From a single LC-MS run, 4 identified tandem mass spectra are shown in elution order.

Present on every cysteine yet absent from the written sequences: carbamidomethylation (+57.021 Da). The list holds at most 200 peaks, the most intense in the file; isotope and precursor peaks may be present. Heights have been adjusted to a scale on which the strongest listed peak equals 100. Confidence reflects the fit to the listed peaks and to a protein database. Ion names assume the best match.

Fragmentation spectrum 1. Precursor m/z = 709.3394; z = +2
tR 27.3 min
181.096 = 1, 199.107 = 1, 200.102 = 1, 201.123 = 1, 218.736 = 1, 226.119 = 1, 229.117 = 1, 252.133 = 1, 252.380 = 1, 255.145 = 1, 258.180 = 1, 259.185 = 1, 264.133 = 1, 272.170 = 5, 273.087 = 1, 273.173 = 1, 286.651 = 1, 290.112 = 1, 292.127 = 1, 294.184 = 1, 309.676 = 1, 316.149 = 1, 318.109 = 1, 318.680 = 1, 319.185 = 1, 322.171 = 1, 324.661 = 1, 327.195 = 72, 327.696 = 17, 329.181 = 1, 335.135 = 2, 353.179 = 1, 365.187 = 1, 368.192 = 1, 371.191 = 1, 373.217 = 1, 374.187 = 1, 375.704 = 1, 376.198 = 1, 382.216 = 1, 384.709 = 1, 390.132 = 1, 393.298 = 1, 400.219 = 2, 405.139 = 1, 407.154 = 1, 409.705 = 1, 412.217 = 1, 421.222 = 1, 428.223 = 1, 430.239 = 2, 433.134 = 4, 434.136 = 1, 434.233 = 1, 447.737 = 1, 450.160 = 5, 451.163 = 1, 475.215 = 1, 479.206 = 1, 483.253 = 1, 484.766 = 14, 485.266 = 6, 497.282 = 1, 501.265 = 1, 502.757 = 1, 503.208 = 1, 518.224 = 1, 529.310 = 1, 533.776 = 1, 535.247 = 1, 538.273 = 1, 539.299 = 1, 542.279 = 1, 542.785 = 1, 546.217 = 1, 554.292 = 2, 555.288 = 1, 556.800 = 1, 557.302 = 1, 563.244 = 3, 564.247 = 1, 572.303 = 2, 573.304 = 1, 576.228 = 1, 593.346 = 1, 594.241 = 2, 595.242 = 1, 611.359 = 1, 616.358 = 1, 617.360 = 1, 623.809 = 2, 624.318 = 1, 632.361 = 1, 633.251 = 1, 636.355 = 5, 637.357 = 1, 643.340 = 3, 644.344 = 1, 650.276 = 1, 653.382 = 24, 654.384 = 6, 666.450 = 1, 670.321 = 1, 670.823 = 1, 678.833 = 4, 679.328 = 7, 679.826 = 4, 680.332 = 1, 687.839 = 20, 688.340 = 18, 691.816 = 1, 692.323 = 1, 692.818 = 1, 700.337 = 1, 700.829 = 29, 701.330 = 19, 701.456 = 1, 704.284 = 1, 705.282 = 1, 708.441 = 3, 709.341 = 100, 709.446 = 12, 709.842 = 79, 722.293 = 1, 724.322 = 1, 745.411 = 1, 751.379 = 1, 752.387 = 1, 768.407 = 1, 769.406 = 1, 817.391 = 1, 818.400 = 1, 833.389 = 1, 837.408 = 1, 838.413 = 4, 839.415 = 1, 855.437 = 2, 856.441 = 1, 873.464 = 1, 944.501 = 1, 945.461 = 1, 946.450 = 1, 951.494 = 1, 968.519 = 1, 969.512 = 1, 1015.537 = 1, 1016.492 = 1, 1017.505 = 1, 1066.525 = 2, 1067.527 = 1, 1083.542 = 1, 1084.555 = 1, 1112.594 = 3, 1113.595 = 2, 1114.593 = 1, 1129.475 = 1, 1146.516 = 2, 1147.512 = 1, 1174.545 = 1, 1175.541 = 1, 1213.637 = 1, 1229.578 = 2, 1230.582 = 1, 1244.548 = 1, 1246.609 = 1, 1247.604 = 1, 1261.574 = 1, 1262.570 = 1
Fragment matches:
201.123,int(IS)
226.119,int(PQ)
229.117,int(DI)
255.145,y2-NH3
272.170,y2
273.173,y2 isotope
316.149,int(DIS)
318.109,b2-NH3
318.680,y5-NH3++
319.185,y5-NH3++ isotope
327.195,y5++
327.696,y5++ isotope
335.135,b2
375.704,y6-H2O++
376.198,y6-NH3++
382.216,int(PQR)
384.709,y6++
428.223,y7++
433.134,b3-NH3
434.136,b3-NH3 isotope
450.160,b3
451.163,b3 isotope
484.766,y8++
485.266,y8++ isotope
535.247,a4
539.299,y4-NH3
542.279,y9++
542.785,y9++ isotope
546.217,b4-NH3
563.244,b4
564.247,b4 isotope
623.809,y10++
633.251,b5-NH3
636.355,y5-NH3
637.357,y5-NH3 isotope
650.276,b5
653.382,y5
654.384,y5 isotope
700.337,precursor-H2O++
700.829,precursor-NH3++
701.330,precursor-NH3++ isotope
709.341,precursor++
709.842,precursor++ isotope
751.379,y6-NH3
752.387,y6-NH3 isotope
768.407,y6
769.406,y6 isotope
838.413,y7-NH3
839.415,y7-NH3 isotope
855.437,y7
856.441,y7 isotope
951.494,y8-NH3
968.519,y8
1066.525,y9-NH3
1067.527,y9-NH3 isotope
1083.542,y9
1084.555,y9 isotope
1129.475,b9-NH3
1146.516,b9
1147.512,b9 isotope
1229.578,y10-NH3
1230.582,y10-NH3 isotope
1246.609,y10
1247.604,y10 isotope
Match: (+43.01)-QYDISDPQRPR, 0.90
Mass error: -7.3 ppm
Measured neutral mass: 1416.664 Da
Order not fixed by the main ion series: P7-R9, P10-R11

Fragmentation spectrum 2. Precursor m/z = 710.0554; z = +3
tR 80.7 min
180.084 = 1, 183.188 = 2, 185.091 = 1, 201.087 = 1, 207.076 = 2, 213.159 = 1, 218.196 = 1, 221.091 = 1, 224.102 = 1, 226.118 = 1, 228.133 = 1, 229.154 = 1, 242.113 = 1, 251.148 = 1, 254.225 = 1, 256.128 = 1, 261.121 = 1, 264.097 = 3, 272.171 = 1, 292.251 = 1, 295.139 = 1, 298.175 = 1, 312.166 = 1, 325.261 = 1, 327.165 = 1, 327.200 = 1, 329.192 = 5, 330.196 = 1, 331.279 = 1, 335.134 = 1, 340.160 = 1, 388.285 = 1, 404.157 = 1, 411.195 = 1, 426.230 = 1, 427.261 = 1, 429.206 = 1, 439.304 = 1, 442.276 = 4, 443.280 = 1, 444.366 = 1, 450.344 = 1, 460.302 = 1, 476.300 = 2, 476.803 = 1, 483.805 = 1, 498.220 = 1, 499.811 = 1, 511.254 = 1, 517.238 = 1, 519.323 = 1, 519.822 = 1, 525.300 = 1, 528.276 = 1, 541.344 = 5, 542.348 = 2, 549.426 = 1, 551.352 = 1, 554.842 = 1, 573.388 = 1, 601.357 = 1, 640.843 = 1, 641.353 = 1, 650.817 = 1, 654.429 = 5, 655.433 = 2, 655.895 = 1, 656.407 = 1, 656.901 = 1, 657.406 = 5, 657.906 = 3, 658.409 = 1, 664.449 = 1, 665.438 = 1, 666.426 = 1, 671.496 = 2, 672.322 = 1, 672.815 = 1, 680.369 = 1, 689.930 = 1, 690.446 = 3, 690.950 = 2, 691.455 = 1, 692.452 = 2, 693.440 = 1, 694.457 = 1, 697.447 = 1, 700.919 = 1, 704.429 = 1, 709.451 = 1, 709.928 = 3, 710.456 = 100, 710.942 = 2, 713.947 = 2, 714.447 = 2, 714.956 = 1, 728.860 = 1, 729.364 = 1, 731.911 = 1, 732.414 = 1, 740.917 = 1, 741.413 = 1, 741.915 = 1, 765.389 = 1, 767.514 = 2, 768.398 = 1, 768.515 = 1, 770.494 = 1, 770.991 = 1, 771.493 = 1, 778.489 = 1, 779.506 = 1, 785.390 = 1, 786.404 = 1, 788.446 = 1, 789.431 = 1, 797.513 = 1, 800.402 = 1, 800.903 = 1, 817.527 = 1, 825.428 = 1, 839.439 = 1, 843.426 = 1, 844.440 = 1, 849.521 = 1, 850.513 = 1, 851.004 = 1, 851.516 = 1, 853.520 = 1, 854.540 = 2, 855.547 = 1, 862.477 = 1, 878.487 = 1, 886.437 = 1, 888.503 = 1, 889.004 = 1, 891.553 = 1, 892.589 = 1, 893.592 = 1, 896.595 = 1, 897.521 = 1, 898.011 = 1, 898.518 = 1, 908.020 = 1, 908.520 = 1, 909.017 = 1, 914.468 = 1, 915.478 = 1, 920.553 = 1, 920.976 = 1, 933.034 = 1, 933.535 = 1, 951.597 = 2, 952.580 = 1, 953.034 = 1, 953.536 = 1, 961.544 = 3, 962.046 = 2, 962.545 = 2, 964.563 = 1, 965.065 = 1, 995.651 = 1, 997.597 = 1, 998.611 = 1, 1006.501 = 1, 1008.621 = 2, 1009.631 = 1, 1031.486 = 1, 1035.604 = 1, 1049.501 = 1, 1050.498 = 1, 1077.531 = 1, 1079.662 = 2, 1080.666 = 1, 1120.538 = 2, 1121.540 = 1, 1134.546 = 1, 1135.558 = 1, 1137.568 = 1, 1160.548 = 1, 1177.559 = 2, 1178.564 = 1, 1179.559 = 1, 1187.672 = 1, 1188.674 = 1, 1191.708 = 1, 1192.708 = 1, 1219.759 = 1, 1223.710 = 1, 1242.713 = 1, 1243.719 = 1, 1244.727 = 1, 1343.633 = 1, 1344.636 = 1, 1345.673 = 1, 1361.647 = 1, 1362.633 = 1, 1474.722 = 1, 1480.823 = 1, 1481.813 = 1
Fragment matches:
185.091,int(PS)
207.076,b1
213.159,int(LV)
224.102,int(GPS-H2O)
226.118,int(AGP)
242.113,int(GPS)
251.148,int(LH)
264.097,b2
272.171,y2
298.175,int(PSL)
312.166,y3-NH3
329.192,y3
330.196,y3 isotope
335.134,b3
404.157,b4-H2O
442.276,y4
443.280,y4 isotope
476.300,y9++
476.803,y9++ isotope
517.238,b5-H2O
541.344,y5
542.348,y5 isotope
654.429,y6
655.433,y6 isotope
672.322,b13-H2O++
728.860,b14-H2O++
729.364,b14-H2O++ isotope
731.911,y14-H2O++
732.414,y14-H2O++ isotope
740.917,y14++
741.413,y14++ isotope
741.915,y14++ 2nd isotope
767.514,y7
768.515,y7 isotope
785.390,b7
788.446,y15-H2O++
854.540,y8
855.547,y8 isotope
886.437,b8
888.503,y17-H2O++
889.004,y17-NH3++
897.521,y17++
933.034,y18++
933.535,y18++ isotope
951.597,y9
953.034,y19-NH3++
953.536,y19-NH3++ isotope
961.544,y19++
962.046,y19++ isotope
962.545,y19++ 2nd isotope
1008.621,y10
1009.631,y10 isotope
1031.486,b9-H2O
1049.501,b9
1050.498,b9 isotope
1079.662,y11
1080.666,y11 isotope
1120.538,b10
1121.540,b10 isotope
1177.559,b11
1178.564,b11 isotope
1179.559,b11 2nd isotope
1242.713,y12
1243.719,y12 isotope
1244.727,y12 2nd isotope
1343.633,b13-H2O
1344.636,b13-H2O isotope
1361.647,b13
1474.722,b14
1480.823,y14
Match: (+43.01)-YGASLLHTYAGPSLLVLGPR, 0.99
Mass error: -1.6 ppm
Measured neutral mass: 2127.144 Da
Order not fixed by the main ion series: S4-L6, P19-R20

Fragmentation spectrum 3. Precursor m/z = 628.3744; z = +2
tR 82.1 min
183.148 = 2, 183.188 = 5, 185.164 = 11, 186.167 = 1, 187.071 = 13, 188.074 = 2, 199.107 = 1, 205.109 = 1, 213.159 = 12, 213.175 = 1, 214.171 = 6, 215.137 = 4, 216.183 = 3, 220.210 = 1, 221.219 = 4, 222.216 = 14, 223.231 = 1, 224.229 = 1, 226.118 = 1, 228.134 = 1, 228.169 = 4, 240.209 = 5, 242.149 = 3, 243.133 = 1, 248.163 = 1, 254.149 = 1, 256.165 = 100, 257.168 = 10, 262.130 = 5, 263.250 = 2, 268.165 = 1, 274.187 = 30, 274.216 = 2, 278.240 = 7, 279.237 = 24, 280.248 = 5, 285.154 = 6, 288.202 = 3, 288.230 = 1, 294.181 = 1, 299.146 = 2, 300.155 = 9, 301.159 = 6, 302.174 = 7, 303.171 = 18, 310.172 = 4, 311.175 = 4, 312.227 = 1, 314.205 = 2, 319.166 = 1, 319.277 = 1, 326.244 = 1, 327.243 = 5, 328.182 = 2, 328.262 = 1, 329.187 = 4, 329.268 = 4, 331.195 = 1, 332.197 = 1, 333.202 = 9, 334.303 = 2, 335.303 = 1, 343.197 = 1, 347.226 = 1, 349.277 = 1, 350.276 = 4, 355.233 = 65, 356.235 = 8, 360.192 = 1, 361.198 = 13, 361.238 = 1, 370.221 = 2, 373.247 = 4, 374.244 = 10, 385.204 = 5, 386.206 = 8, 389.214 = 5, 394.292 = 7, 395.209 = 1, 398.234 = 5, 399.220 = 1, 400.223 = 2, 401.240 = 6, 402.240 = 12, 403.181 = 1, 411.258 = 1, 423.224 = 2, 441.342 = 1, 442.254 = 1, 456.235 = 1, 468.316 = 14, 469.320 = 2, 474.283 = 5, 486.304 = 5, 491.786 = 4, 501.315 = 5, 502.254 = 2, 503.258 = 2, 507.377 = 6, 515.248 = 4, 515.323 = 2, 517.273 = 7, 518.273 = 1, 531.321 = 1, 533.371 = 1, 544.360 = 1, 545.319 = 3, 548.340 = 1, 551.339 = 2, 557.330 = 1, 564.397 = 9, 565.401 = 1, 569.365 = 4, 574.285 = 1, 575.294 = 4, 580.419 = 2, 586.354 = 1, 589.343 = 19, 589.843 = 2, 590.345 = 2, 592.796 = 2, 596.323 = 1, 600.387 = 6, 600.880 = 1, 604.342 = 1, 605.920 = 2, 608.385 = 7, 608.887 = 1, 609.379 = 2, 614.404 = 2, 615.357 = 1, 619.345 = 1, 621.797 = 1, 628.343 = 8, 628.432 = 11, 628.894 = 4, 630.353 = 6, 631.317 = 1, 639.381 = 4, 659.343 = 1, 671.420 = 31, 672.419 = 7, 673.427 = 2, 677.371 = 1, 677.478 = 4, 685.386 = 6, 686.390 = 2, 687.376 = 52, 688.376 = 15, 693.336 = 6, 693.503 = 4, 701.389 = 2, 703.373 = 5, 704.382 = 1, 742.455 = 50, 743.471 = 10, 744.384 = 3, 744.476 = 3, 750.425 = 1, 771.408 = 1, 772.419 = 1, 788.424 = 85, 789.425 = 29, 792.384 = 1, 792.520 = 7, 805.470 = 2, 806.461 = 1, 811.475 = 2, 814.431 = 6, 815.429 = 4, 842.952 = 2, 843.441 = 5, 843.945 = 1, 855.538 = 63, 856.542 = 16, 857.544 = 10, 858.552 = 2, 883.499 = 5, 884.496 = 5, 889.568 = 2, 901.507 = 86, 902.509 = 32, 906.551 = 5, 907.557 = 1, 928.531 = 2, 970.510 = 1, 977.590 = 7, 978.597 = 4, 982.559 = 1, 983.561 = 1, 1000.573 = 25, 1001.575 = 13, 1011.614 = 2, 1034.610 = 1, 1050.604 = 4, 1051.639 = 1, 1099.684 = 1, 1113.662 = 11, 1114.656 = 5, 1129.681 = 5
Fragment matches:
185.164,int(LV-CO)
186.167,int(LV-CO) isotope
213.159,int(LV)
215.137,int(LT)
228.169,a2
242.149,int(LQ)
256.165,b2
257.168,b2 isotope
274.187,y2
314.205,int(VLT)
326.244,int(LVL)
355.233,b3
356.235,b3 isotope
386.206,y7-NH3++
389.214,y3
442.254,y8-H2O++
468.316,b4
469.320,b4 isotope
491.786,y9-H2O++
517.273,y4
518.273,y4 isotope
557.330,y10++
569.365,b5
630.353,y5
687.376,y6
688.376,y6 isotope
788.424,y7
789.425,y7 isotope
883.499,y8-H2O
884.496,y8-H2O isotope
901.507,y8
902.509,y8 isotope
982.559,b9
983.561,b9 isotope
1000.573,y9
1001.575,y9 isotope
1113.662,y10
1114.656,y10 isotope
Match: (+43.01)-VLVLTGLQDVR, 0.90
Mass error: +3.7 ppm
Measured neutral mass: 1254.734 Da
Order not fixed by the main ion series: V10-R11

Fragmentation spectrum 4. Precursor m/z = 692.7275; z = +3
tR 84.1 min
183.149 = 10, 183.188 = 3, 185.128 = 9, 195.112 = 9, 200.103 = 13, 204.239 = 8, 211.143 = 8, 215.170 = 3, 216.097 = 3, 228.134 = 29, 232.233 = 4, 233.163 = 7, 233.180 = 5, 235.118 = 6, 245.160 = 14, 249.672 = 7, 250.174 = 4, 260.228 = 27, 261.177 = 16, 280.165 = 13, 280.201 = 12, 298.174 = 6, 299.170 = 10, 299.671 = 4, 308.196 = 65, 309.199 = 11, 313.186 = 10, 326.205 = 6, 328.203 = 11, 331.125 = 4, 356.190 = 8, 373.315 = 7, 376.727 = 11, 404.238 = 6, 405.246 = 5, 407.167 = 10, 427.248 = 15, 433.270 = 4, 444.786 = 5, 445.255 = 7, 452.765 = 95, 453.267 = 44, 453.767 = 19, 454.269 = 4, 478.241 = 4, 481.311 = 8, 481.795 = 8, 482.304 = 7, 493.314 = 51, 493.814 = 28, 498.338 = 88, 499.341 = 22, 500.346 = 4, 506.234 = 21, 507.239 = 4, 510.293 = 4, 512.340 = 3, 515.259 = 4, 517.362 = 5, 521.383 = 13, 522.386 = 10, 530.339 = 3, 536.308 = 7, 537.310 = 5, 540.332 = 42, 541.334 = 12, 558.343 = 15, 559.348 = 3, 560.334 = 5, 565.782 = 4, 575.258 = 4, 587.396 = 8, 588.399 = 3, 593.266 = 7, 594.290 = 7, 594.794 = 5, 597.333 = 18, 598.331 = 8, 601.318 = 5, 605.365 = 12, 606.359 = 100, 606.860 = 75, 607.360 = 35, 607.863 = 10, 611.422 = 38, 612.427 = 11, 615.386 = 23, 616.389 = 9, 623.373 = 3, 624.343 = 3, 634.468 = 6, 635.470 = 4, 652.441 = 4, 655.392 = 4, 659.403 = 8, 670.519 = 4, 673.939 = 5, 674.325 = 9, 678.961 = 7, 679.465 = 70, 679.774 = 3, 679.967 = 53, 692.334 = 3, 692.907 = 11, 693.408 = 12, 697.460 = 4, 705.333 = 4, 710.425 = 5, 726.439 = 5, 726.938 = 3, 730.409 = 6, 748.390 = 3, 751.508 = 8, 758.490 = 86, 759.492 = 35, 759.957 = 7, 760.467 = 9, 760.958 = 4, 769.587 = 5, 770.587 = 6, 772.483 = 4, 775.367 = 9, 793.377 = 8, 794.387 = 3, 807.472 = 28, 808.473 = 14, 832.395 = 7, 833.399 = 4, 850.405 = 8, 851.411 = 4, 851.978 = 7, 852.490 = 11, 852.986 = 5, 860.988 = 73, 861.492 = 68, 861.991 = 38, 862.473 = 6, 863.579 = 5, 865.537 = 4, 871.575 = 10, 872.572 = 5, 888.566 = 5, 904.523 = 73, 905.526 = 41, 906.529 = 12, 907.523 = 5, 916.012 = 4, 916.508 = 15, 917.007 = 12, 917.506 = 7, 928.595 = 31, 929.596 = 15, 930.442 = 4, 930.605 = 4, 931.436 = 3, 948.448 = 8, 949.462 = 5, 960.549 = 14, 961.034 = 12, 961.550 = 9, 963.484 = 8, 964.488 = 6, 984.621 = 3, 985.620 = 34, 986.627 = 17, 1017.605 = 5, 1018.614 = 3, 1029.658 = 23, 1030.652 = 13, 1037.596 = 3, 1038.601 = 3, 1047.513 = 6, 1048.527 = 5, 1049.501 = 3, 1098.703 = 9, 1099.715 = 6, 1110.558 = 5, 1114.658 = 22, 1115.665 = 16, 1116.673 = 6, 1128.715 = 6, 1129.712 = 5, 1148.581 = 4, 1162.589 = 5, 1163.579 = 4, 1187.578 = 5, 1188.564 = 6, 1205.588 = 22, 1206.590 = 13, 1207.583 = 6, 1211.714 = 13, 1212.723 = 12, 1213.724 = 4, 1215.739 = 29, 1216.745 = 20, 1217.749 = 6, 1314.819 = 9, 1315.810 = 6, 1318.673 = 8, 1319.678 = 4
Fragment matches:
228.134,b2
249.672,y4++
250.174,y4++ isotope
356.190,b3
407.167,int(PGDH)
481.311,y4-NH3
498.338,y4
499.341,y4 isotope
500.346,y4 2nd isotope
506.234,int(PGDHV)
507.239,int(PGDHV) isotope
515.259,b10-H2O++
565.782,b11-H2O++
593.266,int(PGDHVS)
594.290,b12-H2O++
594.794,b12-H2O++ isotope
611.422,y5
612.427,y5 isotope
726.439,y13++
726.938,y13++ isotope
758.490,y6
759.492,y6 isotope
851.978,y16-H2O++
860.988,y16++
861.492,y16++ isotope
861.991,y16++ 2nd isotope
871.575,y7
872.572,y7 isotope
916.012,y17-H2O++
916.508,y17-NH3++
917.007,y17-NH3++ isotope
917.506,y17-NH3++ 2nd isotope
928.595,y8
929.596,y8 isotope
930.442,b9-H2O
930.605,y8 2nd isotope
948.448,b9
1047.513,b10
1128.715,y10
1129.712,y10 isotope
1187.578,b12-H2O
1188.564,b12-NH3
1205.588,b12
1206.590,b12 isotope
1207.583,b12 2nd isotope
1215.739,y11
1216.745,y11 isotope
1217.749,y11 2nd isotope
1314.819,y12
1318.673,b13
1319.678,b13 isotope
Match: (+43.01)-IAQPGDHVSVTGIFLPILR, 0.90
Mass error: +3.8 ppm
Measured neutral mass: 2075.161 Da
Order not fixed by the main ion series: I1-A2, P4-D6, P16-R19

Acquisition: Organism: Homo sapiens. Recorded for this sample: strain: BT-474; material: cultured breast cancer cells; extract: full proteome, hydrophilic strong anion exchange fractionation; fraction: 6. Enzyme: trypsin. Frag. method: HCD.